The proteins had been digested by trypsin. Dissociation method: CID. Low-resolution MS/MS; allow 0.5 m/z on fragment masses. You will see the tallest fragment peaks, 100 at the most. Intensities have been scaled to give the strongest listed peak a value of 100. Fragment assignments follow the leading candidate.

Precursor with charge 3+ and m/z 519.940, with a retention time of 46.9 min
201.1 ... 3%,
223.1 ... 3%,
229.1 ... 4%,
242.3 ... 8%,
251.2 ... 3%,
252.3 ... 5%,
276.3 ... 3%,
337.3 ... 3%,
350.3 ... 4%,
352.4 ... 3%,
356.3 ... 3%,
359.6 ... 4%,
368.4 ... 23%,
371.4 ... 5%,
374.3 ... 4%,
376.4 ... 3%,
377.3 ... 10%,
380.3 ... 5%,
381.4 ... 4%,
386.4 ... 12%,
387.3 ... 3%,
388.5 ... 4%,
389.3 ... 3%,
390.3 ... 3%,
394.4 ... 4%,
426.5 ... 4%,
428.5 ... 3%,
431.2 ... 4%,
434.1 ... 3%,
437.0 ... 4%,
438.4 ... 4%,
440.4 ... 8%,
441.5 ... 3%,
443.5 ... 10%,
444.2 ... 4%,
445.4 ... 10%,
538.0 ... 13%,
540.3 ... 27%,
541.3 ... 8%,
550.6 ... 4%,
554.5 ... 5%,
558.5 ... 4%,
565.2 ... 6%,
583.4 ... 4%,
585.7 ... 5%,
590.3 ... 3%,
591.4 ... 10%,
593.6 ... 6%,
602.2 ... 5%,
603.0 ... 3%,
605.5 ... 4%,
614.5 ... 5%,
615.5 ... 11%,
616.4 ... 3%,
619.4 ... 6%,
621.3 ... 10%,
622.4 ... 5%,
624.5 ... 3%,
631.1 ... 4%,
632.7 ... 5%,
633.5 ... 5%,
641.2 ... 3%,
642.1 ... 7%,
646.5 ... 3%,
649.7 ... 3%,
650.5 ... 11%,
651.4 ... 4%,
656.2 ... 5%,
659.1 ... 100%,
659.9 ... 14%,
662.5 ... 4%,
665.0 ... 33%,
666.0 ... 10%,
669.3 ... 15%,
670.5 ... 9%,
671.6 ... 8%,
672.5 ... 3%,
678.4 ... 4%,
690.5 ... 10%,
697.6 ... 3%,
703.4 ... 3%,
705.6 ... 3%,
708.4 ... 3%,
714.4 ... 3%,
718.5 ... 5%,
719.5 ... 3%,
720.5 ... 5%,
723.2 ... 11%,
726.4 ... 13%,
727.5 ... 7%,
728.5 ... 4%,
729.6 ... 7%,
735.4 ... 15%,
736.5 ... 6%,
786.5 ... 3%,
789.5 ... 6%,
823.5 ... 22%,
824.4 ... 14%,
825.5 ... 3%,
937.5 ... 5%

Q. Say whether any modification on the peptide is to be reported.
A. No, none.

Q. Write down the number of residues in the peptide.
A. 13 residues in total.

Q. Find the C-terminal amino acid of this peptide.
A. Arginine, R.

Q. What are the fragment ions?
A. y2+ (276.3), y3+ (377.3), y4+ (540.3), y5+ (669.3), y6+ (726.4), y7+ (823.5), y8+ (937.5), y9++ (538.0), y11++ (659.1), y12++ (723.2), b2+ (242.3), b5+ (621.3), b6+ (735.4), b6++ (368.4), b8++ (445.4), b10++ (591.4), y4+ isotope (541.3), b5+ isotope (622.4), y5+ isotope (670.5), y6+ isotope (727.5), b6+ isotope (736.5), y7+ isotope (824.4)

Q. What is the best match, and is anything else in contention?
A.
1. LKLEHNPGEYTTR, almost certain, 99%

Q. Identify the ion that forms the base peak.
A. The peak at m/z 659.1 is y11++: the last 11 residues (LEHNPGEYTTR), charge 2+.

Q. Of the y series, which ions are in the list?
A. y2, y3, y4, y5, y6, y7, y8, y9, y11 and y12.

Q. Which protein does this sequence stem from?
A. Transcription termination factor Rho (rho, Q6MRL2, Bdellovibrio bacteriovorus), residues 309 to 321.

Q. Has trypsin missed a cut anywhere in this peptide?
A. Cleavage did not occur after K2; the total is 1.